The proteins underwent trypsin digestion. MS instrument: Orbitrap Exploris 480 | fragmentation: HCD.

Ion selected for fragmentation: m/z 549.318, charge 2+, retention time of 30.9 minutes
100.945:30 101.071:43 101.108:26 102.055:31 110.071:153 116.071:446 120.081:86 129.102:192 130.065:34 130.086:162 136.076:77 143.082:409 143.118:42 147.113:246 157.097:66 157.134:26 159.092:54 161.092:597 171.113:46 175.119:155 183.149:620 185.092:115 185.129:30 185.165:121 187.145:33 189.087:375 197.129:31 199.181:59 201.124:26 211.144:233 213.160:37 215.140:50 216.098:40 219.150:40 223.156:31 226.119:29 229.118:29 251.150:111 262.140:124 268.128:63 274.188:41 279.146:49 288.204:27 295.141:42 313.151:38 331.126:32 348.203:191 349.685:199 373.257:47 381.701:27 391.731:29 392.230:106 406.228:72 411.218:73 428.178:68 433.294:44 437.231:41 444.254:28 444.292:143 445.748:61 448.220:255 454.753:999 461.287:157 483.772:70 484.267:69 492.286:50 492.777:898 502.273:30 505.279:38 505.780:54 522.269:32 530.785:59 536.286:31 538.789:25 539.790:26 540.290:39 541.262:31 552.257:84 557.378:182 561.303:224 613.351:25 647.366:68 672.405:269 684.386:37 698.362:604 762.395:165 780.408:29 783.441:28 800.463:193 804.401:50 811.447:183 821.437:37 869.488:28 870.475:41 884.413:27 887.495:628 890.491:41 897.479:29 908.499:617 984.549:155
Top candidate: LPSQN(+0.98)IAVVR (confident)
Molecular formula: C48H84N14O15 | Intensity explained: 31% | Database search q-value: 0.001 | Neutral mass: 1096.621 Da
Ion assignments: {"101.071": "immonium Q", "175.119": "y1", "183.149": "a2", "211.144": "b2", "274.188": "y2", "295.141": "PSQ-H2O internal", "313.151": "PSQ internal", "331.126": "SQN(+0.98) internal", "373.257": "y3", "428.178": "PSQN(+0.98) internal", "444.254": "y8^2", "444.292": "y4", "483.772": "y9-H2O^2", "484.267": "y9-NH3^2", "492.777": "y9^2", "541.262": "b5", "557.378": "y5", "672.405": "y6", "783.441": "y7-NH3", "800.463": "y7", "869.488": "y8-H2O", "870.475": "y8-NH3", "887.495": "y8", "984.549": "y9"}